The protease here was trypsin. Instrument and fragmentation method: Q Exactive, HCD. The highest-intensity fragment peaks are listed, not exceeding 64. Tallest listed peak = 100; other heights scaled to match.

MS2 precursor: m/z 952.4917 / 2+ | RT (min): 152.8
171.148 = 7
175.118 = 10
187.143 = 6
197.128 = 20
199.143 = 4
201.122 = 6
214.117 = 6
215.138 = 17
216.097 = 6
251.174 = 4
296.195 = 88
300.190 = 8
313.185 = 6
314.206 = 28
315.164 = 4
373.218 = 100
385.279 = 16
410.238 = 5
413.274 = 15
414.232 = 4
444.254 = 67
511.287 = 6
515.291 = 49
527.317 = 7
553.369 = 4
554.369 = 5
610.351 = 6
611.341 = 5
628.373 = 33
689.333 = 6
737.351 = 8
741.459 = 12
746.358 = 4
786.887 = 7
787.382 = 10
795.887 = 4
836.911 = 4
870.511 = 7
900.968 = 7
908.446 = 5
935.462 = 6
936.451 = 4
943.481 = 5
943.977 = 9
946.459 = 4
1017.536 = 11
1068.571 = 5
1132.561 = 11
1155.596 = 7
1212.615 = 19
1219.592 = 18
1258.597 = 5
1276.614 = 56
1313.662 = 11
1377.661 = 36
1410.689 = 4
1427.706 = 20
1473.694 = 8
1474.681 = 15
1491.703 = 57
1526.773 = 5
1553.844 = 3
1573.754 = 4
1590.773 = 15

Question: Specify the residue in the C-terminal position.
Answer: Arginine, R.

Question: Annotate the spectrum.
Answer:
- internal VV-CO, 171.148
- y1, 175.118
- a2, 187.143
- b2-H2O, 197.128
- internal VV, 199.143
- internal TV, 201.122
- internal VN, 214.117
- b2, 215.138
- internal NT, 216.097
- b3-H2O, 296.195
- internal TVV, 300.190
- internal VVN, 313.185
- b3, 314.206
- internal VNT, 315.164
- y3, 373.218
- a4, 385.279
- b4, 413.274
- internal TVVN, 414.232
- y4, 444.254
- y5, 515.291
- b5, 527.317
- b6-H2O, 610.351
- b6-NH3, 611.341
- y13(2+), 689.333
- y14-H2O(2+), 737.351
- y7, 741.459
- y14(2+), 746.358
- y15-H2O(2+), 786.887
- y15-NH3(2+), 787.382
- y15(2+), 795.887
- y16-NH3(2+), 836.911
- prec-H2O(2+), 943.481
- prec-NH3(2+), 943.977
- y9, 1017.536
- y10, 1132.561
- y11-CH4SO, 1155.596
- y12-CH4SO, 1212.615
- y11, 1219.592
- b12-H2O, 1258.597
- b12, 1276.614
- y13-CH4SO, 1313.662
- y13, 1377.661
- y14-CH4SO, 1427.706
- y14-H2O, 1473.694
- y14-NH3, 1474.681
- y14, 1491.703
- y15-CH4SO, 1526.773
- y15-NH3, 1573.754
- y15, 1590.773

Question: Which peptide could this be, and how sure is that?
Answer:
  LTVVNTGSDM[+15.9949]ELLAAPTR (99%)

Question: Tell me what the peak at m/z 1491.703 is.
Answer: m/z 1491.703 corresponds to y14, i.e. the last 14 residues (NTGSDMELLAAPTR), charge 1+.

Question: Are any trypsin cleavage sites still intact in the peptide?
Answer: The peptide contains none.

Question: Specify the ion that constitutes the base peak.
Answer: m/z 373.218 is labelled y3, which refers to the last 3 residues (PTR), charge 1+.

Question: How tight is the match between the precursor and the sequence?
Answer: The mass error is -1.7 ppm, as the calculated m/z is 952.4933.